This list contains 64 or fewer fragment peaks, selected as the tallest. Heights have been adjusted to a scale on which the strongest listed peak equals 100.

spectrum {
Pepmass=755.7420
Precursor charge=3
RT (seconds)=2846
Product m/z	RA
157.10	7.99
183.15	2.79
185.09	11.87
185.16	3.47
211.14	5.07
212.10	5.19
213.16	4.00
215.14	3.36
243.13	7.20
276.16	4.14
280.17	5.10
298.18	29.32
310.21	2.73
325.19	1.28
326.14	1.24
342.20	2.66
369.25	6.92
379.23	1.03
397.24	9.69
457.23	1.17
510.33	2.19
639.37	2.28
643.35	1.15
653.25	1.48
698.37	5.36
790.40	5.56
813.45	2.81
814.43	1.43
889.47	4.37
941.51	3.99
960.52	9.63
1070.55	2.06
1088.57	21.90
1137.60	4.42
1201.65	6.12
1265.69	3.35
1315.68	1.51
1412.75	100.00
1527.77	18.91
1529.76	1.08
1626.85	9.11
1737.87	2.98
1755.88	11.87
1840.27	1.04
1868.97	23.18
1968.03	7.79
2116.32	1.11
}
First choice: SPLVLEVDPNIQAVRTQEKE (prob. 0.99)
Modifications: none
Theoretical neutral mass: 2264.2012 Da
Error: +1.3 ppm
Intensity explained: 94%
Bond coverage: 14 of 19
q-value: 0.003
Protein: Keratin, type II cytoskeletal 8 (KRT8, P05787)
Location: 74-93
Species: Homo sapiens
Residues the ladder does not order: S1-P2, R15-E18, K19-E20
Interpreted peaks:
276.16  y_2
790.40  y_6
889.47  y_7
960.52  y_8
1088.57  y_9
1201.65  y_10
1315.68  y_11
1412.75  y_12
1527.77  y_13
1626.85  y_14
1755.88  y_15
1868.97  y_16
1968.03  y_17
185.09  b_2
298.18  b_3
397.24  b_4
510.33  b_5
639.37  b_6
1070.55  y_9-H2O
698.37  y_12-NH3++
1737.87  y_15-H2O
280.17  b_3-H2O
379.23  b_4-H2O
157.10  a_2
369.25  a_4
183.15  PL-CO internal
185.16  LV-CO internal
211.14  PL internal
212.10  PN internal
213.16  LV internal
215.14  LE-CO internal
243.13  LE internal
310.21  PLV internal
325.19  PNI internal
342.20  VLE internal
457.23  LEVD internal

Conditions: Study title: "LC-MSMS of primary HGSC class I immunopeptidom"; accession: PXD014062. Sample species: Homo sapiens. Tumor homogenized in CHAPS lysis buffer; MHC class I peptides immunoprecipitated with W6/32 antibody beads, dried; nano-LC C18 56-min gradient on Q Exactive HF, data-dependent top-20 MS/MS. The peptides under study were measured in the absence of a protease digestion step. Data acquired on Q Exactive HF.